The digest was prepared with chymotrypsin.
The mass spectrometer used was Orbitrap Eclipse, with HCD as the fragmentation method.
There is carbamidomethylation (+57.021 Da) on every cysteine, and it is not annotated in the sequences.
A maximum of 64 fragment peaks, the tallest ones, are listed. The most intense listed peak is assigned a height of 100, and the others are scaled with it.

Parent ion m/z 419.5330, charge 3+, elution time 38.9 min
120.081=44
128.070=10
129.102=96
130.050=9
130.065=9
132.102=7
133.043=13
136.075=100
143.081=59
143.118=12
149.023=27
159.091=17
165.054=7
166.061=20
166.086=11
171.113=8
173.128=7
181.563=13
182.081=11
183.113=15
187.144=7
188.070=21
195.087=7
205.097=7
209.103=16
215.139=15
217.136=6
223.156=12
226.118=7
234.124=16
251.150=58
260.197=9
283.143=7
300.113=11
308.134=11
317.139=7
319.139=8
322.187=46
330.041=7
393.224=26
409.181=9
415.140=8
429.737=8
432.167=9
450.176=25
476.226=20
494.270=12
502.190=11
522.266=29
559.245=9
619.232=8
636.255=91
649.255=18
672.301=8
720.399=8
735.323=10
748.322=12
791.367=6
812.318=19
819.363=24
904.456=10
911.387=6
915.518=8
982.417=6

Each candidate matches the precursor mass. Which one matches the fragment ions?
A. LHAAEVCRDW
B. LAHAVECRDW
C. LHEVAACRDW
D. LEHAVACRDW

Answer: A

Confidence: near certain, 99%
What each peak is: imm(C(cam)) 133.043, imm(W) 159.091, y1 205.097, a2 223.156, b2 251.150, b3 322.187, b4 393.224, HAAE internal 409.181, CRD internal 432.167, y3 476.226, a5 494.270, b5 522.266, y4-NH3 619.232, y4 636.255, y5 735.323